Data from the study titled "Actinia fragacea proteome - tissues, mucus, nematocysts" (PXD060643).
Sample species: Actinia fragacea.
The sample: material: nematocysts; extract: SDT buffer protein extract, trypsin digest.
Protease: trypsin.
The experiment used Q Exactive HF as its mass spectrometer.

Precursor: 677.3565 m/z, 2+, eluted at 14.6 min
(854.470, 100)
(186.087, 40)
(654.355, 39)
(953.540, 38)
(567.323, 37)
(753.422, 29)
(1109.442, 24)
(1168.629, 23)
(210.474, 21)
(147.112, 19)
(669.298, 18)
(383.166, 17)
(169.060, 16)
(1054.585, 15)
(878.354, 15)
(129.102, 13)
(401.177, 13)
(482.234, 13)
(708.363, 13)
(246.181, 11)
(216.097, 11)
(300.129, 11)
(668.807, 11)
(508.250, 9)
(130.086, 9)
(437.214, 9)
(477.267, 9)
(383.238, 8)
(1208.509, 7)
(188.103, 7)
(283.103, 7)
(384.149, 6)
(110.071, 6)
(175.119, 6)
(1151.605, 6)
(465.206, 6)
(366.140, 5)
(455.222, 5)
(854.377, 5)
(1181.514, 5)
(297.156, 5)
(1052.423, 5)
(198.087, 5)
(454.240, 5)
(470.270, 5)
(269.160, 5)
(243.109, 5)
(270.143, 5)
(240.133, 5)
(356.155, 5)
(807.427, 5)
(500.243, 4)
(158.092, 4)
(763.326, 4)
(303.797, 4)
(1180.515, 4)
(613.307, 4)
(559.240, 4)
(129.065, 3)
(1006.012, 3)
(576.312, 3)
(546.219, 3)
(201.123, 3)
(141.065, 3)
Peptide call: GQNTVTVSPSHVK
Conf.: strong
Formula: C57H96N18O20 | Theoretical neutral mass: 1352.7048 Da | Mass error: -4.7 ppm | Matched intensity: 68% | Bonds covered: 11 of 12 | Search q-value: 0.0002 | Precursor neutral mass: 1352.698 Da | Order not fixed by the main ion series: G1-Q2
Peaks accounted for:
147.112: y1
246.181: y2
383.238: y3
470.270: y4
567.323: y5
654.355: y6
753.422: y7
854.470: y8
953.540: y9
1054.585: y10
1168.629: y11
186.087: b2
300.129: b3
401.177: b4
500.243: b5
129.102: y1-H2O
130.086: y1-NH3
1151.605: y11-NH3
169.060: b2-NH3
283.103: b3-NH3
383.166: b4-H2O
384.149: b4-NH3
482.234: b5-H2O
158.092: a2
188.103: int. NT-CO
198.087: int. NT-H2O
201.123: int. TV
216.097: int. NT
243.109: int. QN
110.071: imm. H